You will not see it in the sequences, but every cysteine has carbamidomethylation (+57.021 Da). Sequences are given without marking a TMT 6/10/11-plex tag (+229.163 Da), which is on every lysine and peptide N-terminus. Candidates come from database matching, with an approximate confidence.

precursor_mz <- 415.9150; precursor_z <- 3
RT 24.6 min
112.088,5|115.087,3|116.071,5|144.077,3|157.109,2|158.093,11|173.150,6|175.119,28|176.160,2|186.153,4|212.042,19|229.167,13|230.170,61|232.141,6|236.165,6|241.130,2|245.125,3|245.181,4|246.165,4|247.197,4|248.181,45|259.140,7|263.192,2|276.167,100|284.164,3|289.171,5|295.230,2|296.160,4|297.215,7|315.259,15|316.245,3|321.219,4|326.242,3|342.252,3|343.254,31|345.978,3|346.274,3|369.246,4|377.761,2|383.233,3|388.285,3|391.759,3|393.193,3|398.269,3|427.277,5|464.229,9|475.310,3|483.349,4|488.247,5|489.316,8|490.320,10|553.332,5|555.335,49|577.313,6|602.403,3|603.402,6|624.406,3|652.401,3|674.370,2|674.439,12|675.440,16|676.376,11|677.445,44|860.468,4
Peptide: RPSVLAMSR
Reliability: probable, 90%
Close rivals: nothing close
Formula: C50[13C]4H97N16[15N]O14S
Monoisotopic mass: 1244.7226 Da
Precursor mass error: +0.4 ppm
Explained intensity: 24%
Taxon: Synechococcus elongatus
Annotation:
112.088	immonium R-NH3
157.109	y(1)-H2O
158.093	y(1)-NH3
175.119	y(1)
230.170	tag ion
245.125	y(2)-NH3
391.759	b(5)++
393.193	y(3)
427.277	b(6)++
464.229	y(4)
553.332	b(3)-NH3
577.313	y(5)
652.401	b(4)-NH3
676.376	y(6)
860.468	y(8)

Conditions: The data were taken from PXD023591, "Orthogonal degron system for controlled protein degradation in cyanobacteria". Sample from Synechococcus elongatus PCC 7942 = FACHB-805. The study installs and optimizes an orthogonal degron system for inducible, controlled protein degradation in the cyanobacterium Synechococcus elongatus PCC 7942. Proteome-wide effects were assessed by TMT-labelled quantitative proteomics comparing uninduced cultures with cultures induced for 2 h and 4 h, three replicates each, all multiplexed in one run. Recorded for this sample: strain: PCC 7942; method: TMT labelling, nanoLC-MS/MS Q Exactive HF-X, HCD DDA; mixed conditions: uninduced, 2 h induced, 4 h induced degron system (3 replicates each). Cleavage enzyme: trypsin.